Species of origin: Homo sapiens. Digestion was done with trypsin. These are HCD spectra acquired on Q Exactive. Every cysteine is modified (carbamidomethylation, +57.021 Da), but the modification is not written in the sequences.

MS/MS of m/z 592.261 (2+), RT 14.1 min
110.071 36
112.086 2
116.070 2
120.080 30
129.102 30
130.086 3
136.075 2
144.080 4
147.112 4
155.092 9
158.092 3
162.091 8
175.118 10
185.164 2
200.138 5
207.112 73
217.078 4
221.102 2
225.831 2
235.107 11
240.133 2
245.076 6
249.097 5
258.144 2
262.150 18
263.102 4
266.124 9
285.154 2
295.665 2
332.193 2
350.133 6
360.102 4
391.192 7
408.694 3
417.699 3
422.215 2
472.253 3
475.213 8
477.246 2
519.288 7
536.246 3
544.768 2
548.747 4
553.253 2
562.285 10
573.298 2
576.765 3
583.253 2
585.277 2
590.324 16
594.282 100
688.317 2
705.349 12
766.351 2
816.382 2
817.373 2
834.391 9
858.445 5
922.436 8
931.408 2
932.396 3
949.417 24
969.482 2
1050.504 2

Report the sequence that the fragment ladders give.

The neutral mass is 1182.507 Da for the 2+ precursor at m/z 592.261.

y ions in order from the C-terminus, measured from water plus a proton (19.018):
y1 175.118: +156.100 = R
y2 262.150: +87.032 = S
y3 391.192: +129.042 = E
y4 519.288: +128.096 = K
y5 590.324: +71.036 = A
y6 705.349: +115.025 = D
y7 834.391: +129.042 = E
y8 949.417: +115.026 = D
Spacing between the final y ion and MH+: 234.10 = a gap that fits A + Y, or F + S, or H + P (order open)

b ladder, starting at 1.007 for a proton, read from the N-terminus:
b2 235.107: +234.100 = a gap that fits A + Y, or F + S, or H + P (order open)
b3 350.133: +115.026 = D

These steps get as far as [234.100 Da]DEDAKESR, leaving the gaps open.

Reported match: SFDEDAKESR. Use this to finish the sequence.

234.100: SF, 234.100 by calculation
Total: 1182.515 Da calculated, 1182.507 Da from the precursor.

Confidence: confident
Peak identities:
- 112.09: R-NH3 immonium
- 120.08: F immonium
- 158.09: y(1)-NH3
- 175.12: y(1)
- 200.14: AK internal
- 207.11: a(2)
- 235.11: b(2)
- 240.13: KE-H2O internal
- 245.08: DE internal
- 258.14: KE internal
- 262.15: y(2)
- 263.10: FD internal
- 295.67: y(5)^2
- 350.13: b(3)
- 360.10: DED internal
- 391.19: y(3)
- 408.69: y(7)-H2O^2
- 417.70: y(7)^2
- 475.21: y(8)^2
- 519.29: y(4)
- 548.75: y(9)^2
- 573.30: y(5)-NH3
- 583.25: p-H2O^2
- 590.32: y(5)
- 688.32: y(6)-NH3
- 705.35: y(6)
- 816.38: y(7)-H2O
- 834.39: y(7)
- 931.41: y(8)-H2O
- 932.40: y(8)-NH3
- 949.42: y(8)